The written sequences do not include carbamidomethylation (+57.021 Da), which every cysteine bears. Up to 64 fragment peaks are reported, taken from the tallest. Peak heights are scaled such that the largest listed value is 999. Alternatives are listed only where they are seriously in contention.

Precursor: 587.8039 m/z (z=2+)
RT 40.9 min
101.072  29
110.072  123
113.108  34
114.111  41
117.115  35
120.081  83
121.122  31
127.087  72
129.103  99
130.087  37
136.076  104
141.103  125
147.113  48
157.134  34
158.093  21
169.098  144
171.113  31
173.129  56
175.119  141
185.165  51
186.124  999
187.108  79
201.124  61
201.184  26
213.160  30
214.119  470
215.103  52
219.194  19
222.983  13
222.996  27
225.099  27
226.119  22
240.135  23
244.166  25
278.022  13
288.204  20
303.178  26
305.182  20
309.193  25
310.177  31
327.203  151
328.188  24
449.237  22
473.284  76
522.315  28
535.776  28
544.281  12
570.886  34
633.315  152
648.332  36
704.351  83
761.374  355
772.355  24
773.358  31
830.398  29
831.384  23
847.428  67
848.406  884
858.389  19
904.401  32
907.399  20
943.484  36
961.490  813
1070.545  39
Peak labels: 101.07 is Q immonium | 158.09 is y1-NH3 | 171.11 is int. GL | 173.13 is int. LS-CO | 175.12 is y1 | 185.17 is int. VL-CO | 186.12 is a2 | 201.12 is int. LS | 213.16 is int. VL | 214.12 is b2 | 303.18 is y2 | 309.19 is b3-H2O | 310.18 is b3-NH3 | 327.20 is b3 | 473.28 is y4 | 633.32 is y5 | 704.35 is y6 | 761.37 is y7 | 830.40 is y8-H2O | 831.38 is y8-NH3 | 848.41 is y8 | 943.48 is y9-H2O | 961.49 is y9
Proposed peptide: NVLSGACGLQR (prob. 0.99)
PTMs: only the fixed ones | Monoisotopic mass: 1173.5924 Da | Mass error: +0.7 ppm | Explained intensity: 72% | Protein match: Acyl-coenzyme A synthetase ACSM2A, mitochondrial (ACSM2A, Q08AH3) | Observed mass: 1173.593 Da

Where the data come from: The analysed material came from Homo sapiens. Sample conditions: material: kidney tissue; method: LC-MS/MS, Q Exactive HF. The peptide ions were fragmented by HCD.